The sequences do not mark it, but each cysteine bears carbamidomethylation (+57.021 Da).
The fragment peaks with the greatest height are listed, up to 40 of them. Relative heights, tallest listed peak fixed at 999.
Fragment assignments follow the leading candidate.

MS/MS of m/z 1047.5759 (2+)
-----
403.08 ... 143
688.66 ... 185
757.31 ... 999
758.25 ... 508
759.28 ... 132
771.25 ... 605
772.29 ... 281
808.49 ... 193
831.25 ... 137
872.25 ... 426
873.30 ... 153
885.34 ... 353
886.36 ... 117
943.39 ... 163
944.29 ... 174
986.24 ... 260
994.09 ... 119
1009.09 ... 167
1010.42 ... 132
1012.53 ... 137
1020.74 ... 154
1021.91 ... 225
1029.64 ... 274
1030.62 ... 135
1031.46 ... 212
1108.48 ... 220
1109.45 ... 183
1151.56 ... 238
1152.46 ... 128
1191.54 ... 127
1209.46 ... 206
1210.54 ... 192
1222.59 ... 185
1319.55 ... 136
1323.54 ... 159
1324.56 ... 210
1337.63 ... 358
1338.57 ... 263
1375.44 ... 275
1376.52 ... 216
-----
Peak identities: y7 at 771.25 | y8 +T at 872.25 | y9 +A at 943.39 | b12 at 1151.56 | b13 +A at 1222.59 | b14 +T at 1323.54 | y12-NH3 at 1209.46 | y7 M+1 at 772.29 | y8 M+1 at 873.30 | b12 M+1 at 1152.46 | y12-NH3 M+1 at 1210.54
ID: AIEIAAGELIAVATPGEVNQK
Assignment confidence: 60%
Lower-ranked matches: something unlisted (confidence 40%)

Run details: The protease used was trypsin. The fragmentation method was CID. Fragments were measured at unit resolution, so match them within 0.5 m/z.